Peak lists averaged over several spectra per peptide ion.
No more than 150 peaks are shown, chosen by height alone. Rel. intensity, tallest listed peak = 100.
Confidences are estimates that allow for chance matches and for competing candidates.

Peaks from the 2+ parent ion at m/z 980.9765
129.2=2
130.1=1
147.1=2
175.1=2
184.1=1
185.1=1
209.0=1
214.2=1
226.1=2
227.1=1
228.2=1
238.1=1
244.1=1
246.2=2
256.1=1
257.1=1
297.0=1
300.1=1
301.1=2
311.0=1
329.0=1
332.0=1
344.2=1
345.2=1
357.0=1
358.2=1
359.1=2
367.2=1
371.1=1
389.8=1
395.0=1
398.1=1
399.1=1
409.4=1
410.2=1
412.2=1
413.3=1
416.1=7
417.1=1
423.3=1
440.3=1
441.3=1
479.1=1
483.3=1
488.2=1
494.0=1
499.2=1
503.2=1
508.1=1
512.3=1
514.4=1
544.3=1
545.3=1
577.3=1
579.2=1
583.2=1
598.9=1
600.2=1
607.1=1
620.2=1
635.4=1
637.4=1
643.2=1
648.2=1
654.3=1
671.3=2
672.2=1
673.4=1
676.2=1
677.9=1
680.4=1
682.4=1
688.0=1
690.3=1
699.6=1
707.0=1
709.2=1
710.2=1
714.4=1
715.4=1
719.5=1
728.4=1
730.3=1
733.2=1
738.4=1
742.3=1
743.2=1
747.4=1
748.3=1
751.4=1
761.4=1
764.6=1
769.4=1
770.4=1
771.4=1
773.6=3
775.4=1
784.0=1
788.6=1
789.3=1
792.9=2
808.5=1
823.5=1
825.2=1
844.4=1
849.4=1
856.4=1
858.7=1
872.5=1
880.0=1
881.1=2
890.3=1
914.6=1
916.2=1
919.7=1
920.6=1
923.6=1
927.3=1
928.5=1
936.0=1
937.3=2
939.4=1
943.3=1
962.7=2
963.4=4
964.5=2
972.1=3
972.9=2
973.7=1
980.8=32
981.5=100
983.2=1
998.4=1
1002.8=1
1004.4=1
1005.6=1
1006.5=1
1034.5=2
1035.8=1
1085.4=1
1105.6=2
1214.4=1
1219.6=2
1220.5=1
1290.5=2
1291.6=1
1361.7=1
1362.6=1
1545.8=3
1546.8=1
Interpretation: DKGDPSAANAASEGTTEIVK
Confidence: almost certain, 99%
Mods: none; Bonds covered: 16 of 19
Matched peaks: 129.2 [y1-H2O] | 147.1 [y1] | 226.1 [b2-H2O] | 244.1 [b2] | 246.2 [y2] | 301.1 [b3] | 398.1 [b4-H2O] | 416.1 [b4] | 417.1 [b4 isotope] | 488.2 [y4] | 583.2 [b6-NH3] | 598.9 [b13-H2O 2+] | 600.2 [b6] | 643.2 [a7] | 654.3 [b7-NH3] | 671.3 [b7] | 672.2 [b7 isotope] | 690.3 [y6] | 742.3 [b8] | 743.2 [b8 isotope] | 747.4 [y7] | 748.3 [y7 isotope] | 773.6 [y16 2+] | 856.4 [b9] | 923.6 [y19 2+] | 927.3 [b10] | 963.4 [y9] | 964.5 [y9 isotope] | 972.1 [parent-H2O 2+] | 998.4 [b11] | 1034.5 [y10] | 1085.4 [b12] | 1105.6 [y11] | 1219.6 [y12] | 1220.5 [y12 isotope] | 1290.5 [y13] | 1291.6 [y13 isotope] | 1361.7 [y14] | 1362.6 [y14 isotope] | 1545.8 [y16] | 1546.8 [y16 isotope]

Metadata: The sample under study is from Zea mays. Fragmentation was done with HCD. Expect fragment mass errors of up to 0.5 m/z.